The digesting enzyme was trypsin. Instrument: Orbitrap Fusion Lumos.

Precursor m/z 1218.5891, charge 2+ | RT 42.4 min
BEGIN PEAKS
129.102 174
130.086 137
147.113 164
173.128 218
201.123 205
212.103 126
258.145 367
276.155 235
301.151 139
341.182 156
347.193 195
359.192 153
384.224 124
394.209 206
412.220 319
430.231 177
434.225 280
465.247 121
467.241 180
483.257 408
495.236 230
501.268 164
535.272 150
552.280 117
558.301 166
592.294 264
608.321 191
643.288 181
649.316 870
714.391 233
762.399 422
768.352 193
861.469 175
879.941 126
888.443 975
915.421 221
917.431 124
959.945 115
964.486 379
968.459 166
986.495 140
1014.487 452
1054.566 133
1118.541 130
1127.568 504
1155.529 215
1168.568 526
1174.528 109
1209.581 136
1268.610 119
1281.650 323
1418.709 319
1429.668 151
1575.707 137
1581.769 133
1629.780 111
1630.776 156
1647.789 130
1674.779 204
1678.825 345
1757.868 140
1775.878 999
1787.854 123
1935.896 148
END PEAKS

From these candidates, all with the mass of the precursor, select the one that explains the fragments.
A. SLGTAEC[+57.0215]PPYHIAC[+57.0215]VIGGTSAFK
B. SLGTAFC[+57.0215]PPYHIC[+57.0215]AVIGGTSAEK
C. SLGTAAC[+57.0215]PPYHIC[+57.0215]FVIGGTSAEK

Answer: C

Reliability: 99%
Identified fragments: 1775.878 -> y16 | 888.443 -> y16^2+ | 649.316 -> y7 | 1168.568 -> y11 | 762.399 -> y8 | 483.257 -> b6-H2O | 258.145 -> b3 | 1678.825 -> y15 | 1281.650 -> y12 | 412.220 -> b5-H2O | 1418.709 -> y13 | 434.225 -> y4 | 592.294 -> y6 | 276.155 -> y2 | 495.236 -> internal-PPYH | 173.128 -> a2 | 1155.529 -> b11 | 201.123 -> b2 | 1674.779 -> b15 | 347.193 -> y3 | 768.352 -> internal-PPYHIC[+57.0215] | 608.321 -> internal-PPYHI | 643.288 -> b7-H2O | 430.231 -> b5 | 861.469 -> y9 | 129.102 -> y1-H2O | 968.459 -> y17^2+ | 147.113 -> y1 | 501.268 -> b6 | 341.182 -> b4-H2O | 359.192 -> b4 | 535.272 -> y5 | 1935.896 -> y17 | 1757.868 -> y16-H2O | 301.151 -> internal-GTAA | 130.086 -> y1-NH3 | 1575.707 -> b14 | 1209.581 -> prec-H2O^2+ | 1581.769 -> y14 | 1118.541 -> y21^2+ | 1787.854 -> b16 | 1268.610 -> b12 | 959.945 -> y17-NH3^2+